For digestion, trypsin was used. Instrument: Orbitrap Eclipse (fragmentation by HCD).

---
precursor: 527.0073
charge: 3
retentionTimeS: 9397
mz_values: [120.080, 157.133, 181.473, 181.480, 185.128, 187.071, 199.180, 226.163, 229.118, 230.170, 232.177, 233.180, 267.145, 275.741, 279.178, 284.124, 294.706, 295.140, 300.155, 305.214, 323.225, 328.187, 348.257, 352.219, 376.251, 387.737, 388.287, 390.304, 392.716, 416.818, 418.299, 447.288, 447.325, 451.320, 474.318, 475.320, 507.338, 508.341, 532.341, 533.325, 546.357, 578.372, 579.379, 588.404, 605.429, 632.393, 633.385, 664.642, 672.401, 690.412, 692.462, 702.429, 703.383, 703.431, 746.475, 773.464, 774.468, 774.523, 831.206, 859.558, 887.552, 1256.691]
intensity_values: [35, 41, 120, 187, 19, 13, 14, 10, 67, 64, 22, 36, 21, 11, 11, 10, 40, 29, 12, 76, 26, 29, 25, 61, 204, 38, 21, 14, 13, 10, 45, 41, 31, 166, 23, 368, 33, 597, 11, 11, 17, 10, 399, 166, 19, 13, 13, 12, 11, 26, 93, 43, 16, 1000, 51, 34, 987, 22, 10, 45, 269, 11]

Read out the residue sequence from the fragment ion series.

Precursor: m/z 527.0073; charge: 3+; neutral mass: 1578.000 Da.

Reading the y ions from the C-terminus, with water plus a proton (19.018) as the start:
y1 451.320: +432.302 = K(+304.21)
y2 508.341: +57.021 = G
y3 579.379: +71.038 = A
y4 692.462: +113.083 = L/I
Delta mass, final y ion to intact peptide (MH+): 886.55 = an unread stretch

The b-ion series, read from the N-terminus, with a start of 1.007 (one proton):
b1 376.251: +375.244 = A with the terminal +304.21
b2 475.320: +99.069 = V
b3 588.404: +113.084 = L/I
b4 703.431: +115.027 = D
b5 774.468: +71.037 = A
b6 887.552: +113.084 = L/I

We match the spectrum to [TMTpro]-AVLDALLAGK[TMTpro], calculated mass 1578.000 Da. The ladders do not distinguish L from I.

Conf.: 99%
Marked peaks: 157.133 -> int. AL-CO, 185.128 -> int. AL, 187.071 -> int. DA, 226.163 -> y(1)²⁺, 229.118 -> int. LD, 300.155 -> int. LDA, 305.214 -> tag ion, 328.187 -> int. VLD, 348.257 -> a(1), 376.251 -> b(1), 447.325 -> a(2), 451.320 -> y(1), 475.320 -> b(2), 508.341 -> y(2), 579.379 -> y(3), 588.404 -> b(3), 692.462 -> y(4), 703.431 -> b(4), 746.475 -> a(5), 774.468 -> b(5), 859.558 -> y(6)-NH3, 887.552 -> b(6)